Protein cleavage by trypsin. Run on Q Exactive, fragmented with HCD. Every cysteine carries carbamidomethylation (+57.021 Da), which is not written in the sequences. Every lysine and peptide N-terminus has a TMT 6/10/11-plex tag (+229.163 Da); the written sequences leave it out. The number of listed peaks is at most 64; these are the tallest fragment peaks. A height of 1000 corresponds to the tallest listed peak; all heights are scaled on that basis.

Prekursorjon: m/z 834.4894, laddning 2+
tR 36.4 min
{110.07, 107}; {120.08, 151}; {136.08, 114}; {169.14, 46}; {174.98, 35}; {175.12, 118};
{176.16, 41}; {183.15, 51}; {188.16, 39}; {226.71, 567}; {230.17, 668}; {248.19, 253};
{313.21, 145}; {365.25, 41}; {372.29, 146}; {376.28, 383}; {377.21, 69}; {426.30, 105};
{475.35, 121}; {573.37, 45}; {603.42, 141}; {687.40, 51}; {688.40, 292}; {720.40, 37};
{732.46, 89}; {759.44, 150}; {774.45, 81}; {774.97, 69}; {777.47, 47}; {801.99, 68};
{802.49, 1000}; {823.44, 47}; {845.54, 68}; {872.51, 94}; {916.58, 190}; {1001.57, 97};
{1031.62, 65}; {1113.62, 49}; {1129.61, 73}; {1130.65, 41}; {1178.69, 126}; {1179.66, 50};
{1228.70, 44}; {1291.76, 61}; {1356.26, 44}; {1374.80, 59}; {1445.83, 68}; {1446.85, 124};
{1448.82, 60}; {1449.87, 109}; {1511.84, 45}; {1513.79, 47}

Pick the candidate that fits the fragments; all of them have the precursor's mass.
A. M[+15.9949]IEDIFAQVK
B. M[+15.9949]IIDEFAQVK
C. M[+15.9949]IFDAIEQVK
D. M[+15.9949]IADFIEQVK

The answer is C. Matched b and y ion counts: 6 for A, 6 for B, 11 for C and 9 for D.

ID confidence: secure, 99%
Peak identities:
120.08,immonium F
230.17,cleaved tag
376.28,y1
377.21,b1
426.30,b2-CH4SO
475.35,y2
573.37,b3-CH4SO
603.42,y3
688.40,b4-CH4SO
732.46,y4
759.44,b5-CH4SO
802.49,parent-CH4SO 2+
823.44,b5
845.54,y5
872.51,b6-CH4SO
916.58,y6
1001.57,b7-CH4SO
1031.62,y7
1178.69,y8
1228.70,b9-CH4SO
1291.76,y9